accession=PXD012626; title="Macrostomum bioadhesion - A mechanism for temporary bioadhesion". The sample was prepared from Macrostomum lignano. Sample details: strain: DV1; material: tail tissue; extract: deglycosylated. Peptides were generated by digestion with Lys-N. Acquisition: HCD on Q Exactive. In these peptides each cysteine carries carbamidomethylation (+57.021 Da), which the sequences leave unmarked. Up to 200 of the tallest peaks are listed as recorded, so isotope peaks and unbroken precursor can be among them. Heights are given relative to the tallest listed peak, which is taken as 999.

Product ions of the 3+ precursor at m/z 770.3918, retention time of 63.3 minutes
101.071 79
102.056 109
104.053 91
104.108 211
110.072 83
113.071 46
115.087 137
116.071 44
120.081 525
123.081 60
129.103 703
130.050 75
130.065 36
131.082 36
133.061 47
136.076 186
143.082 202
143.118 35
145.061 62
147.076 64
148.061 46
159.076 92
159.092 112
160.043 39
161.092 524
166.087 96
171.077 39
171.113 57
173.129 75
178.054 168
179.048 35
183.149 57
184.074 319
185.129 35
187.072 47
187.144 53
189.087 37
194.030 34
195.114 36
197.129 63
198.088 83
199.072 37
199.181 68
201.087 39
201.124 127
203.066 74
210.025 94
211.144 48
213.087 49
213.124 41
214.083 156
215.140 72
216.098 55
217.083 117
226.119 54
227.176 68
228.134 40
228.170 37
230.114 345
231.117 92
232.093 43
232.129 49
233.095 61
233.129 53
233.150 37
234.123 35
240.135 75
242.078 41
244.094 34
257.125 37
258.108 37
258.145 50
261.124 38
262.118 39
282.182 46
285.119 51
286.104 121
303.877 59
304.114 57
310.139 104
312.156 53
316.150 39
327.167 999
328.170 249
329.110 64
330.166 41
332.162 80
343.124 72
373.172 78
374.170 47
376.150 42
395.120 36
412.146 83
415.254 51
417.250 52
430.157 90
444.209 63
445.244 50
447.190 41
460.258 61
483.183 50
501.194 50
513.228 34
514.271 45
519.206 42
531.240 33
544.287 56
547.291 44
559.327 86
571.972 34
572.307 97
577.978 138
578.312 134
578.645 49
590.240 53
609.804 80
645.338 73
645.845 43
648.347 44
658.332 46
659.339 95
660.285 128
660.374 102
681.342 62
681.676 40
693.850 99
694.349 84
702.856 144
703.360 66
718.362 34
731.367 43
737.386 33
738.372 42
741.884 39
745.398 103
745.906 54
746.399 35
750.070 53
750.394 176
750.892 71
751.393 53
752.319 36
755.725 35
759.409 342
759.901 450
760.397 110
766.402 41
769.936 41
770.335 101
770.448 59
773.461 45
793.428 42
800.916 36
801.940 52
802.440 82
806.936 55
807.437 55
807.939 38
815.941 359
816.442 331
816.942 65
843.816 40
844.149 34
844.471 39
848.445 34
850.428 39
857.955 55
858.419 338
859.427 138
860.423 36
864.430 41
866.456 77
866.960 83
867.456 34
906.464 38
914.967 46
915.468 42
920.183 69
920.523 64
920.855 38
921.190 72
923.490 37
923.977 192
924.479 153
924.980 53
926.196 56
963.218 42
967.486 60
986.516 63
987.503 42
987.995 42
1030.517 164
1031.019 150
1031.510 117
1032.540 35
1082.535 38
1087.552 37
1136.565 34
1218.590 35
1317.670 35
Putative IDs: {"KEDASEVVKTMVSLITDSGSAAA": "99%"}
Calculated mass: 2308.1468 Da
Matched intensity: 35%
Bonds covered: 17 of 22
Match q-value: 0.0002
Measured neutral mass: 2308.154 Da
Residues the ladder does not order: K1-E2, G19-S20
Assigned peaks: 161.09 y_2+; 232.13 y_3+; 258.15 b_2+; 373.17 b_3+; 444.21 b_4+; 531.24 b_5+; 660.29 b_6+; 858.42 b_8+; 986.52 b_9+; 544.29 b_10++; 609.80 b_11++; 1317.67 b_12+; 659.34 b_12++; 702.86 b_13++; 815.94 b_15++; 866.46 b_16++; 923.98 b_17++; 967.49 b_18++; 143.08 y_2-H2O+; 240.14 b_2-H2O+; 513.23 b_5-H2O+; 693.85 b_13-H2O++; 750.39 b_14-H2O++; 806.94 b_15-H2O++; 857.96 b_16-NH3++; 914.97 b_17-H2O++; 1030.52 b_20-H2O++; 198.09 internal-GSA-H2O; 214.08 internal-SGS-H2O; 216.10 internal-GSA; 230.11 internal-SAA; 232.09 internal-SGS; 286.10 internal-TDS-H2O; 304.11 internal-TDS; 312.16 internal-ITD-H2O; 316.15 internal-SEV; 330.17 internal-ITD; 332.16 internal-TMV; 415.25 internal-SLIT; 460.26 internal-VKTM; 102.06 imm. E; 104.05 imm. M; 231.12 internal-SAA 13C; 694.35 b_13-H2O++ 13C; 703.36 b_13++ 13C; 750.89 b_14-H2O++ 13C; 751.39 b_14-H2O++ 13C2; 807.44 b_15-H2O++ 13C; 807.94 b_15-H2O++ 13C2; 816.44 b_15++ 13C; 816.94 b_15++ 13C2; 859.43 b_8+ 13C; 860.42 b_8+ 13C2; 866.96 b_16++ 13C; 867.46 b_16++ 13C2; 915.47 b_17-H2O++ 13C; 924.48 b_17++ 13C; 924.98 b_17++ 13C2; 1031.02 b_20-H2O++ 13C